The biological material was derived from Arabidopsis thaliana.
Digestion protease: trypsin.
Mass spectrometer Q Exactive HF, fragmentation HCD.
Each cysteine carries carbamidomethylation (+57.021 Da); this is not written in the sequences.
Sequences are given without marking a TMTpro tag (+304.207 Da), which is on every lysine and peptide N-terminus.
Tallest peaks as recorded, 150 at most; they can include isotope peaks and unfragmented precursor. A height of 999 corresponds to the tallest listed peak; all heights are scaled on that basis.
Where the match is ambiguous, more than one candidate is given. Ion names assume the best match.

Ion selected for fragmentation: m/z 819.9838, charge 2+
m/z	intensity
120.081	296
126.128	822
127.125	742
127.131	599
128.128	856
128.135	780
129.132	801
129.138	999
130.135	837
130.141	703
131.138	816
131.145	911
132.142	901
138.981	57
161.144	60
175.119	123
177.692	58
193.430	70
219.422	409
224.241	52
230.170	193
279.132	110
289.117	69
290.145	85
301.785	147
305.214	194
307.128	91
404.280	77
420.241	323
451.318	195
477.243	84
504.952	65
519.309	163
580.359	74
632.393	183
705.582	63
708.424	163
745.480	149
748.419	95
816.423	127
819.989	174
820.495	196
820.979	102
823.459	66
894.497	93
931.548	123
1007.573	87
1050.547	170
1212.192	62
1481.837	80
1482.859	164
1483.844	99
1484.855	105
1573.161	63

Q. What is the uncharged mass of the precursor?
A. Neutral mass: 1637.953 Da; formula: (m/z − 1.00728) × 2.

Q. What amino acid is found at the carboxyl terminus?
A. The residue is lysine (K).

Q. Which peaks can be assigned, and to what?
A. 126.128 = reporter; 127.125 = reporter; 127.131 = reporter; 128.128 = reporter; 128.135 = reporter; 129.132 = reporter; 129.138 = reporter; 130.135 = reporter; 130.141 = reporter; 131.138 = reporter; 131.145 = reporter; 132.142 = reporter; 305.214 = tag ion; 420.241 = b1; 451.318 = y1; 519.309 = b2; 580.359 = y2; 632.393 = b3; 708.424 = y3; 745.480 = b4; 819.989 = precursor(2+); 820.495 = precursor(2+) isotope; 823.459 = y4; 894.497 = y5; 931.548 = b6; 1007.573 = y6

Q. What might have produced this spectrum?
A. DVIIADQEK (almost certain)

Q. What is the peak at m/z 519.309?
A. m/z 519.309 is identified as b2, representing the first 2 residues (DV), charge 1+.

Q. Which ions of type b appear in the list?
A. b1, b2, b3, b4 and b6.